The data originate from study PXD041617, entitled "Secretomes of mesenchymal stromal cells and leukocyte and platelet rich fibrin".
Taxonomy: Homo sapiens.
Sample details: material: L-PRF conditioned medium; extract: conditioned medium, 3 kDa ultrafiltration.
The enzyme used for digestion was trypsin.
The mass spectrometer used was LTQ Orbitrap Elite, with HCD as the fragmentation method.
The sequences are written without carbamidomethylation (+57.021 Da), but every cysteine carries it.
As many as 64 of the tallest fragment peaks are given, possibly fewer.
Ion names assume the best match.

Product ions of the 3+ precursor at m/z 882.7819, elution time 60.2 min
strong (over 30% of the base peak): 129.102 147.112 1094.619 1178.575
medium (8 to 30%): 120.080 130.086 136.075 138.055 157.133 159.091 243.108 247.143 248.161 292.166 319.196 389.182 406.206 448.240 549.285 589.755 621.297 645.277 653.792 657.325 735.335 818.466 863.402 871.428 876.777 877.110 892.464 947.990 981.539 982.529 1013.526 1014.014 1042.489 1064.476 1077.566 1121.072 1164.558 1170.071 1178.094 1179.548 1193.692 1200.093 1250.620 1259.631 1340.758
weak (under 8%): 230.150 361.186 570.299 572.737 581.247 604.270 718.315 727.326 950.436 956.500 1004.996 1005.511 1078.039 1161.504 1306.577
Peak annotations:
mz,ion
147.112,y1
248.161,y2
319.196,y3
448.240,y4
549.285,y5
818.466,y7
981.539,y8
1094.619,y9
1193.692,y10
1340.758,y11
892.464,y15(2+)
956.500,y16(2+)
1013.526,y17(2+)
1077.566,y18(2+)
1121.072,y19(2+)
1178.094,y20(2+)
1259.631,y21(2+)
292.166,b2
406.206,b3
621.297,b5
735.335,b6
863.402,b7
950.436,b8
1064.476,b9
589.755,b10(2+)
1306.577,b11
653.792,b11(2+)
727.326,b12(2+)
1164.558,b19(2+)
1200.093,b20(2+)
1250.620,b21(2+)
129.102,y1-18
130.086,y1-17
230.150,y2-18
947.990,y16-17(2+)
1004.996,y17-17(2+)
389.182,b3-17
604.270,b5-17
718.315,b6-17
1161.504,b10-17
581.247,b10-17(2+)
645.277,b11-17(2+)
876.777,precursor-18(3+)
877.110,precursor-17(3+)
243.108,int(QN)
247.143,int(FV)
120.080,immonium F
136.075,immonium Y
Rank 1: KYNSQNQSNNQFVLYRITEATK
How sure: 99%
Mods: none | Elemental formula: C115H180N34O38 | Matched intensity: 81% | Protein: Kininogen-1 (KNG1, P01042) | Protein's organism: Homo sapiens